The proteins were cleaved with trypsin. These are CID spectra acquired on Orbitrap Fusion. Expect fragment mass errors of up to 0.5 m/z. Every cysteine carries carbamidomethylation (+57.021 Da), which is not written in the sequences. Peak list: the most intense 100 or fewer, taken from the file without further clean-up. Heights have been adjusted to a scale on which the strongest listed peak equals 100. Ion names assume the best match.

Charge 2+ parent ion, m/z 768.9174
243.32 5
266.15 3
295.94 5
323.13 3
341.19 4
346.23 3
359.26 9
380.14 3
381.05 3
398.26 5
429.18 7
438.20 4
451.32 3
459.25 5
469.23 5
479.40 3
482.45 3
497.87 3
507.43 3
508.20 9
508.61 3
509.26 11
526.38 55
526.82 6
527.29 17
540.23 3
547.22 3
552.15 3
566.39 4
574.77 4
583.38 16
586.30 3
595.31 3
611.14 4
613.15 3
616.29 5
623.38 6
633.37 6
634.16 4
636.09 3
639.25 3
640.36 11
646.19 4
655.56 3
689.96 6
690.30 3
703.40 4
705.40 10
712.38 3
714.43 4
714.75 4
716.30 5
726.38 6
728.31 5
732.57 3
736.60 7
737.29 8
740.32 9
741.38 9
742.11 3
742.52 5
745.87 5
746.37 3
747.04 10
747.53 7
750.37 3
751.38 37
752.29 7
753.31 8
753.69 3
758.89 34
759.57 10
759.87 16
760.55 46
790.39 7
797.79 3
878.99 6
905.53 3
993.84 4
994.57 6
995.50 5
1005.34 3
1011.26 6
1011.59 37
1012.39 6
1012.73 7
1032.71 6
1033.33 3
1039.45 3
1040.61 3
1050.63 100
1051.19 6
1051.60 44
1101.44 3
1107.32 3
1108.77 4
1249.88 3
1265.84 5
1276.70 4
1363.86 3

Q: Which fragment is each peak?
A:
ion	m/z
y4	429.18
y5 +P	526.38
y6 +N	640.36
y10	1050.63
b4	359.26
b7 +KPA	655.56
b10 +ELN	1011.59
b11 +P	1108.77
b13 +PA	1276.70
y5-H2O	508.20
y5-NH3	509.26
y6-NH3	623.38
b4-H2O	341.19
b5-H2O	469.23
b6-H2O	566.39
b10-NH3	994.57
a5	459.25
b10-NH3 isotope	995.50
b10 isotope	1012.39

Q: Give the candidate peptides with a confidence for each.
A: ASLSKPAELNPPANK, probability 0.99

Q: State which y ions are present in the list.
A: y4, y5, y6 and y10.

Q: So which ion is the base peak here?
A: mz=1050.63; ion=y10; description=the last 10 residues (PAELNPPANK), charge 1+

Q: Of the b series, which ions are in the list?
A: b4, b7, b10, b11 and b13.